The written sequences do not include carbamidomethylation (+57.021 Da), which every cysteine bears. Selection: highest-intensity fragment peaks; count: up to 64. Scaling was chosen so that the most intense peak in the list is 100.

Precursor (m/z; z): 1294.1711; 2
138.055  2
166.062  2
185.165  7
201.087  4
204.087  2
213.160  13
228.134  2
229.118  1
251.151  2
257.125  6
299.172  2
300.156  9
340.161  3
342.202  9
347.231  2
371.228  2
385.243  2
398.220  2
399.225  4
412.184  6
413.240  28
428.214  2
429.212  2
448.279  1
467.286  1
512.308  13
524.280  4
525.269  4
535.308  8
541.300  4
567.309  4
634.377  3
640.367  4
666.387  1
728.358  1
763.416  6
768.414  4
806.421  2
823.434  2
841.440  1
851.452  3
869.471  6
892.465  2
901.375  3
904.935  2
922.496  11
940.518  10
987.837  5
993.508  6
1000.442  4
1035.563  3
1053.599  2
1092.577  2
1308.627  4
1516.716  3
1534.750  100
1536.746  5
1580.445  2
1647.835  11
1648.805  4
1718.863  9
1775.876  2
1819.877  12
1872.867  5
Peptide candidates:
- LVEAVQQTALPESEVTEEVSTTVK (0.99)
Mods: none
Chemical formula: C111H187N27O43
Monoisotopic mass: 2586.3276 Da
Precursor error: +0.0 ppm
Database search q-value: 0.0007
Protein: Clathrin heavy chain (Tb10.70.0830, Q38B01)
Residues: 985-1008
Neutral mass: 2586.328 Da
Order taken from the database: L1-V2, Q7-T8, P11-E14, T22-K24
What each peak is: 1534.75 is y14, 413.24 is b4, 213.16 is b2, 512.31 is b5, 922.50 is b9-H2O, 1647.84 is y15, 940.52 is b9, 1718.86 is y16, 300.16 is int(VEA), 342.20 is b3, 535.31 is y5, 185.17 is a2, 763.42 is y7, 993.51 is y9, 257.13 is int(QQ), 869.47 is b8, 201.09 is int(EA), 640.37 is b6, 399.23 is int(VEAV), 634.38 is y6, 851.45 is b8-H2O, 1092.58 is y10, 1053.60 is b10, 429.21 is int(QQTA), 385.24 is a4, 892.47 is y8, 428.21 is int(EAVQ), 347.23 is y3, 299.17 is int(AVQ), 228.13 is int(VQ), 229.12 is int(VE), 448.28 is y4

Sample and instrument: Origin (species): Trypanosoma brucei. Sample details: material: cells; time: bloodstream form. Proteins were digested with trypsin. Instrument used: Q Exactive. Fragment peaks have been charge-reduced to 1+ wherever their charge could be determined.